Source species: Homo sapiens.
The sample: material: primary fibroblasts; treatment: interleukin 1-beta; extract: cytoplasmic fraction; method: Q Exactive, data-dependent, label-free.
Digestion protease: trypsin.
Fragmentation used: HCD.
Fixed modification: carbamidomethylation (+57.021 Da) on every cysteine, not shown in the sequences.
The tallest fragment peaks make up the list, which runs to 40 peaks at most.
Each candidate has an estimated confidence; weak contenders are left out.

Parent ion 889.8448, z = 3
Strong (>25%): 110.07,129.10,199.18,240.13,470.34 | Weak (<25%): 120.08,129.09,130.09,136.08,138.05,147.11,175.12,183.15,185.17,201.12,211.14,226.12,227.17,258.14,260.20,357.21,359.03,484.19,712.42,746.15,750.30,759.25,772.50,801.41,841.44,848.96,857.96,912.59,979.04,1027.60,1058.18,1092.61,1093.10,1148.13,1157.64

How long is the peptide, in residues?
Number of residues: 23.

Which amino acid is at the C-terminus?
Lysine, i.e. K.

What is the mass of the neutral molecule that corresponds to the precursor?
Using (m/z − 1.00728) × 3, the mass is 2666.513 Da.

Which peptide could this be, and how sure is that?
LIEKLDIKLDSEDKDKEGKPLLK
P(correct): 99%

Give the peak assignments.
129.10 = y_1-18, 130.09 = y_1-17, 147.11 = y_1, 199.18 = a_2, 227.17 = b_2, 260.20 = y_2, 357.21 = int KLD, 470.34 = y_4, 712.42 = b_6, 801.41 = y_14^2, 848.96 = y_15-18^2, 857.96 = y_15^2, 912.59 = y_8, 1027.60 = y_9, 1092.61 = y_19^2, 1148.13 = b_20^2

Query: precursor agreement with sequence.
That is an error of +0.7 ppm, since the calculated m/z is 889.8441.